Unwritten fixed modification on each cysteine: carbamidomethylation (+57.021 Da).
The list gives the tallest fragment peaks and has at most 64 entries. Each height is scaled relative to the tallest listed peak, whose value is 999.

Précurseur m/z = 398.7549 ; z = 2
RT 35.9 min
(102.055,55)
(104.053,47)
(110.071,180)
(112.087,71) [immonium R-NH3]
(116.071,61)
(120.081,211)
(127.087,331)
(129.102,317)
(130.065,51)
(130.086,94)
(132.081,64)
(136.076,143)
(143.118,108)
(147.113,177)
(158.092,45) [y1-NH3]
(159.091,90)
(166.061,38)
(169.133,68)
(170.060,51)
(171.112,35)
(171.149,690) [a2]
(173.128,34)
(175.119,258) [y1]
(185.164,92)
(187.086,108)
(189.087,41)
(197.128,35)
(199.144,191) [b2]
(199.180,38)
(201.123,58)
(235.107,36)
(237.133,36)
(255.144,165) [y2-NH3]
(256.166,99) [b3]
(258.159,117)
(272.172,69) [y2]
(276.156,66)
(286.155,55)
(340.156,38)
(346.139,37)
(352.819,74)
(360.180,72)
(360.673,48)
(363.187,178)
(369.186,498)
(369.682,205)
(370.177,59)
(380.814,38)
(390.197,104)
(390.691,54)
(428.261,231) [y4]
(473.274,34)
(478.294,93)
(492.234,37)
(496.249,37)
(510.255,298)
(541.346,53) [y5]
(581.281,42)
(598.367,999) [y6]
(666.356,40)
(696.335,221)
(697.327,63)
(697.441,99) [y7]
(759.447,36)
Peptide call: VVGLGVPR
Assignment confidence: secure
Formula: C36H65N11O9
Precursor mass error: -1.8 ppm
Neutral mass: 795.495 Da
Stretches of unproven order: G5-V6

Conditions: Species sampled: Homo sapiens. Sample details: material: ejaculated spermatozoa. Enzymatic digestion was performed using trypsin. These are HCD spectra.